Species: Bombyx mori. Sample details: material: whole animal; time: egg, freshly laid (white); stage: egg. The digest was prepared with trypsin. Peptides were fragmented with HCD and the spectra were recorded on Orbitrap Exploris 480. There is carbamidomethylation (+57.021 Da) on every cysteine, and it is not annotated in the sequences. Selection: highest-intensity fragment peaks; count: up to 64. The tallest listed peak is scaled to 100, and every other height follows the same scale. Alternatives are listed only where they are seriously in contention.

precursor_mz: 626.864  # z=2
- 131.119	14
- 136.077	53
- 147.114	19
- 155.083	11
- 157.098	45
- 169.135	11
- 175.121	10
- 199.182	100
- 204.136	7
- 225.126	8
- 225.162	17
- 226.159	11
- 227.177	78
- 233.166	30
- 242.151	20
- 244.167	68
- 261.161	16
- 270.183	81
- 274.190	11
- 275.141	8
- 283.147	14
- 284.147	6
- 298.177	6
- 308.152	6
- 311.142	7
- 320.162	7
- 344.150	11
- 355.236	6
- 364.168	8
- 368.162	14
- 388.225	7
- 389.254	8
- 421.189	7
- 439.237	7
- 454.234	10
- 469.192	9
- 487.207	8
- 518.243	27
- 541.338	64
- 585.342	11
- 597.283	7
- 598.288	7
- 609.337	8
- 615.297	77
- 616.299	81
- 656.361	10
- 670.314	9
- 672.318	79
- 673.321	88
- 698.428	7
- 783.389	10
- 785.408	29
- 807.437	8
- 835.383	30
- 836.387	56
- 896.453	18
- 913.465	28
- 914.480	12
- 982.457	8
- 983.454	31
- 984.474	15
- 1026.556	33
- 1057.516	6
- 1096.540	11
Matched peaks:
147.114	y1 +K
244.167	y2 +P
541.338	y5 +PSL
656.361	y6 +D
785.408	y7 +E
913.465	y8 +Q
1026.556	y9 +L
227.177	b2 +IL
199.182	a2
298.177	PSL internal
355.236	LLQ internal
Sequences that fit:
1. ILLQEDPSLPK | very strong, 99%
Elemental formula: C57H97N13O18
Calculated mass: 1251.7075 Da
Intensity explained: 29%
Bond coverage: 7 of 10
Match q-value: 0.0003
Precursor neutral mass: 1251.713 Da
Likely co-fragmented peptide: GVLFYGPPGCGK, 2+, precursor 626.32. Ions: b2 157.098, y2 204.136, b3 270.183, y3 364.168, y4 421.189, y5 518.243, y6 615.297, y7 672.318, y8 835.383, y9 982.457